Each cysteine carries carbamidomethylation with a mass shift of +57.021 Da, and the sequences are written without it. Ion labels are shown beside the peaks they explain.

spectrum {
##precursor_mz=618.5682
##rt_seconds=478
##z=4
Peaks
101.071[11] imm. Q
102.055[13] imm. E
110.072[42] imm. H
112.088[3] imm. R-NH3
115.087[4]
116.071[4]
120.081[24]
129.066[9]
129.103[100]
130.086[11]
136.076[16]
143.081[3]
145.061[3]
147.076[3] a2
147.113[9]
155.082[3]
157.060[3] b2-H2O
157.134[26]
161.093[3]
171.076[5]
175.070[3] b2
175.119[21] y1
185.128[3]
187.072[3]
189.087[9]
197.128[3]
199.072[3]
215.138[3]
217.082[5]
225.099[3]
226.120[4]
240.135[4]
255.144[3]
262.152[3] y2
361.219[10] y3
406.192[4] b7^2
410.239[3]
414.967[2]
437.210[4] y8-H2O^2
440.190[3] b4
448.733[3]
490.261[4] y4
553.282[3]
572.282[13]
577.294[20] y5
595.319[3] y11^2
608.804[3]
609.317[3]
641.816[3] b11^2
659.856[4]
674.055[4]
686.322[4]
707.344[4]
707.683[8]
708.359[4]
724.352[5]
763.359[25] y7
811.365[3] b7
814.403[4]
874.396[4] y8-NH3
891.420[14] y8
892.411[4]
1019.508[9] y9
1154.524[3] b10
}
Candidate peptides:
- SSQHKQDLTEKAVKQGESEVSR (high, 99%)
Chemical formula: C101H171N33O39 | Calculated mass: 2470.2412 Da | Mass error: +1.0 ppm | Bond coverage: 13 of 21 | From protein: Cytoskeleton-associated protein 4 (CKAP4, Q07065) | Residues: 178-199 | Precursor neutral mass: 2470.244 Da

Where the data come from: Sample origin: Homo sapiens. Proteome study of primary human endothelial cells and fibroblasts activated with interleukin 1-beta, fractionated into secreted, cytoplasmic and nuclear proteins to define cell type-specific inflammatory signatures. This dataset holds the cytoplasmic fraction of stimulated dermal fibroblasts only. The sample: material: primary fibroblasts; treatment: interleukin 1-beta; extract: cytoplasmic fraction; method: Q Exactive, data-dependent, label-free. Proteins were proteolysed with trypsin. Fragmentation type: HCD.